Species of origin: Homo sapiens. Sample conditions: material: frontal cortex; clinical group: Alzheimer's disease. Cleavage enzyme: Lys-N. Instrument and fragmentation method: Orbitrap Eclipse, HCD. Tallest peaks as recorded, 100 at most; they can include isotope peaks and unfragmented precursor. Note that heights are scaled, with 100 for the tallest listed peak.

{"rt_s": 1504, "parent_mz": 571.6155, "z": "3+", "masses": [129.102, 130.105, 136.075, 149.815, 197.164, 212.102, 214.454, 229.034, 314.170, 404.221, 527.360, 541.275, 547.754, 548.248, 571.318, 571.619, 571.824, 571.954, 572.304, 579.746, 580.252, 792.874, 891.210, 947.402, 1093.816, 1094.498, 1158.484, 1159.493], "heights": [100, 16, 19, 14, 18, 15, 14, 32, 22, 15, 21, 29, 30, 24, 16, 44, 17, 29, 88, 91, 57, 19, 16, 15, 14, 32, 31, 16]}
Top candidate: KLEAIPNSGM(ox)DHTQR (fairly high, 90%)
Mods: oxidation on M10 | Formula: C70H117N23O25S | Monoisotopic mass: 1711.8312 Da | Error: -3.8 ppm | From protein: Choline transporter-like protein 1 (SLC44A1, Q8WWI5) | Taxon: Homo sapiens | Neutral mass: 1711.825 Da
Fragment annotation: int(LEA) 314.170 | y(3) 404.221 | y(4) 541.275 | y(10)²⁺ 579.746 | y(10)²⁺ isotope 580.252 | y(14)²⁺ 792.874 | y(8) 947.402 | y(10) 1158.484 | y(10) isotope 1159.493